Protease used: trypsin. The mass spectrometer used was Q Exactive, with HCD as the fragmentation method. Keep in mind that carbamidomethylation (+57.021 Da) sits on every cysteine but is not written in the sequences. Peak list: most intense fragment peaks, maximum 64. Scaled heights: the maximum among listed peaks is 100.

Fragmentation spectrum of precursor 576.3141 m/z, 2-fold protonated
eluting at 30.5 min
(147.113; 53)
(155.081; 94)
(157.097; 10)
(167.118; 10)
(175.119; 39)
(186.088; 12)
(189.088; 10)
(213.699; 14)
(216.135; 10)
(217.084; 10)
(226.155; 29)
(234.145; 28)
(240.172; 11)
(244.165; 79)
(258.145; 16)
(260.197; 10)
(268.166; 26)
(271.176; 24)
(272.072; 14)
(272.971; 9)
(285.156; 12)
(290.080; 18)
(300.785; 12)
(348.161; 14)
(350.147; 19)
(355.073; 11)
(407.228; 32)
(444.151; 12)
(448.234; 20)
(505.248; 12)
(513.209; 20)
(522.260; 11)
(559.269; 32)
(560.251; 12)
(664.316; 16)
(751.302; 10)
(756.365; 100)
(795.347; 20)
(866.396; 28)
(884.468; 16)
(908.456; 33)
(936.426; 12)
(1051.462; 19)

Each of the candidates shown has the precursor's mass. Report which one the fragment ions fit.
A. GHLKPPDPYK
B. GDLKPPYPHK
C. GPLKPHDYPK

GPLKPHDYPK, labeled C.

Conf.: 0.99
Assignments: y6+ (756.365), b2+ (155.081), y2+ (244.165), y1+ (147.113), b8+ (908.456), y3+ (407.228), y2-H2O+ (226.155), b3+ (268.166), PHDY internal (513.209), PHD internal (350.147), y7+ (884.468), y4+ (522.260), a3+ (240.172)